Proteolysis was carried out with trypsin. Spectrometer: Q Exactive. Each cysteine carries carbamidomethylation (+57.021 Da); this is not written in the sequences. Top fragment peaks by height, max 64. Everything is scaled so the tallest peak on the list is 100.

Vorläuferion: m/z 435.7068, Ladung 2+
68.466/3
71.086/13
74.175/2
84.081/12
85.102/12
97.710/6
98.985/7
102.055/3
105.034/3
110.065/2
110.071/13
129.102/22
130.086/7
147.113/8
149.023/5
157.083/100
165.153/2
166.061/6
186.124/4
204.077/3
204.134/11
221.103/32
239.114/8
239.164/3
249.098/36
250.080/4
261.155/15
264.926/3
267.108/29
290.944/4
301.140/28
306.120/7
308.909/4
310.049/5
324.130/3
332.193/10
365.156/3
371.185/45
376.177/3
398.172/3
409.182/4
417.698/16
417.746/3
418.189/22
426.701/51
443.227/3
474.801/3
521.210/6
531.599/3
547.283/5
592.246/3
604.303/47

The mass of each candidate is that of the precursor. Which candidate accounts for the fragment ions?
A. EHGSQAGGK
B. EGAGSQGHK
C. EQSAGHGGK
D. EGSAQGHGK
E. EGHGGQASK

A (EHGSQAGGK). A count of matched b and y ions gives 9 for A, 2 for B, 4 for C, 3 for D and 4 for E.

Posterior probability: 99%
Marked peaks:
147.113,y1
204.134,y2
261.155,y3
332.193,y4
547.283,y6
604.303,y7
371.185,y8^2
267.108,b2
324.130,b3
129.102,y1-H2O
130.086,y1-NH3
186.124,y2-H2O
443.227,y5-NH3
249.098,b2-H2O
306.120,b3-H2O
521.210,b5-H2O
592.246,b6-H2O
102.055,a1
239.114,a2
426.701,precursor-H2O^2
84.081,imm K-NH3
110.071,imm H